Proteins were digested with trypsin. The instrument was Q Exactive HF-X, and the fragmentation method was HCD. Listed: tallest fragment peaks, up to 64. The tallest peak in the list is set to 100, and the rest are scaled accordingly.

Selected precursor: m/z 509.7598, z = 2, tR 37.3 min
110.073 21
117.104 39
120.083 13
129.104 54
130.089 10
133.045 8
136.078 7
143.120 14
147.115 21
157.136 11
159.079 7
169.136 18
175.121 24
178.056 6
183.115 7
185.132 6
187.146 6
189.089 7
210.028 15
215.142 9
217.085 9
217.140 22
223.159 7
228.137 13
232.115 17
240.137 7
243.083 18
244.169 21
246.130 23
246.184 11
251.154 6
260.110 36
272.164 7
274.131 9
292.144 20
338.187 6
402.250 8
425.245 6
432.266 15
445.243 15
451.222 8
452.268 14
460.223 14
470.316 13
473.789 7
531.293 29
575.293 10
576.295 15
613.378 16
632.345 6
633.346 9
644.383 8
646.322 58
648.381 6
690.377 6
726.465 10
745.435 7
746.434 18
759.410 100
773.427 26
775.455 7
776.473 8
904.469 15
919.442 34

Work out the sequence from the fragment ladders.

The precursor at m/z 509.7598, charge 2+, has a neutral mass of 1017.505 Da.

y ions read from the C-terminal end; the starting point is water plus a proton (19.018):
y1 175.121: +156.103 = R
y3 402.250: +227.129 = perhaps A + R, or L/I + N, or Q + V (order unknown)
y4 531.293: +129.043 = E
y5 646.322: +115.029 = D
y6 759.410: +113.088 = L/I
y7 919.442: +160.032 = C(+57.02)
Whole peptide (MH+) minus the last y ion: 99.07 = V

Putting the steps together: VC[Carbamidomethyl]LDE(227.129 Da)R. This is not a full sequence. L stands for leucine or isoleucine, which have the same mass.

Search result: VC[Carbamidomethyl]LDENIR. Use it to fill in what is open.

NI weighs 227.127, for the gap of 227.129.
Total: 1017.491 Da calculated, 1017.505 Da from the precursor.

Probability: 0.99
Fragment matches: 133.045 -> Imm-C(cam) | 175.121 -> y1 | 232.115 -> a2 | 260.110 -> b2 | 402.250 -> y3 | 451.222 -> y7-H2O^2+ | 460.223 -> y7^2+ | 531.293 -> y4 | 646.322 -> y5 | 759.410 -> y6 | 919.442 -> y7